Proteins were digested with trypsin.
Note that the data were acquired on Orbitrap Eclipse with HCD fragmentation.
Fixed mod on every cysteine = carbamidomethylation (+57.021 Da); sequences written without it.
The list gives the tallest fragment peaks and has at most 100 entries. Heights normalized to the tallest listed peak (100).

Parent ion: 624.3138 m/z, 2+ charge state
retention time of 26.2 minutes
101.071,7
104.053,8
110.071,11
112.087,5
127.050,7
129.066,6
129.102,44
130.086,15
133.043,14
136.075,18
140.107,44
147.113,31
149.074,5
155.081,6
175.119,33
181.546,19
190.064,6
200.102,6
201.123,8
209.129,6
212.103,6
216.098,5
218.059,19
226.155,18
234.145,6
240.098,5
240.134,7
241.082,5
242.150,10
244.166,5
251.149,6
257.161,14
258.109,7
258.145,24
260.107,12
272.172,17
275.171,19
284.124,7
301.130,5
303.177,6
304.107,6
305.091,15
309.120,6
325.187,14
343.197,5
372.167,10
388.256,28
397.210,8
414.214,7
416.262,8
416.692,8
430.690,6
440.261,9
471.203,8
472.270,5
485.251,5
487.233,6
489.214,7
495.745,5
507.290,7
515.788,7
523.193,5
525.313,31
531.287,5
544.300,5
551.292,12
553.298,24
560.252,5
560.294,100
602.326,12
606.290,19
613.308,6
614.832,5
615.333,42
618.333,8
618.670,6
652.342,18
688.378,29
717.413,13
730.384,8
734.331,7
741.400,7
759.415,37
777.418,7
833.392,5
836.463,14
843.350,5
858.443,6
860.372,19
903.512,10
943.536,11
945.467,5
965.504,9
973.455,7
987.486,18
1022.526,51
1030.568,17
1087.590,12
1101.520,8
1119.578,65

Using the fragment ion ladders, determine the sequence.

Precursor at m/z 624.3138 and 2+, hence neutral mass 1246.613 Da.

y series, read from the C-terminus, beginning at water plus a proton (19.018):
y1 147.113: +128.095 = K
y2 275.171: +128.058 = Q
y3 388.256: +113.085 = L/I
y4 525.313: +137.057 = H
y5 688.378: +163.065 = Y
y6 759.415: +71.037 = A
y ion 943.536: +184.121 = a gap that may be A + L/I (this step gives no order)
y ion 1030.568: +87.032 = S
y ion 1087.590: +57.022 = G
Between the last y ion and the whole peptide (MH+): 160.03 = C(+57.02)

The b-ion series, read from the N-terminus, with a start of 1.007 (one proton):
b2 218.059: +217.052 = a gap that may be C(+57.02) + G (this step gives no order)
b3 305.091: +87.032 = S
b ion 489.214: +184.123 = a gap that may be A + L/I (this step gives no order)
b ion 560.252: +71.038 = A
b ion 860.372: +300.120 = a gap that may be H + Y, or N + W (this step gives no order)
b ion 973.455: +113.083 = L/I
b ion 1101.520: +128.065 = Q
Whole peptide (MH+, less water) minus the last b ion: 128.09 = K

Sequence with mass gaps: CGS{184.123}AYHLQK. L stands for leucine or isoleucine, which have the same mass.

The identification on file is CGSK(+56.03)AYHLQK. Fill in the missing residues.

184.123 = K(+56.03) (calculated 184.121)
Whole peptide: calculated 1246.613 Da, measured 1246.613.

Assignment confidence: 0.90
Fragment assignments: y1-H2O (129.102), y6 (759.415), y1 (147.113), y4 (525.313), y5 (688.378), y3 (388.256), y2-NH3 (258.145), y2 (275.171), b2 (218.059), b7 (860.372), immonium Y (136.075), y8 (1030.568), b3 (305.091), y1-NH3 (130.086), y2-H2O (257.161), a1 (133.043), internal SK(+56.03)A-H2O (325.187), y9 (1087.590), immonium H (110.071), y7 (943.536), internal AYH (372.167), b4-H2O (471.203), b9 (1101.520), b8 (973.455), b4 (489.214), y8(2+) (515.788), internal YHL (414.214), immonium Q (101.071), b8(2+) (487.233), a2 (190.064), b7(2+) (430.690), internal SK(+56.03)A (343.197), internal AYHL (485.251), b5 (560.252), y9(2+) (544.300), b7-NH3 (843.350), a8 (945.467), y7(2+) (472.270)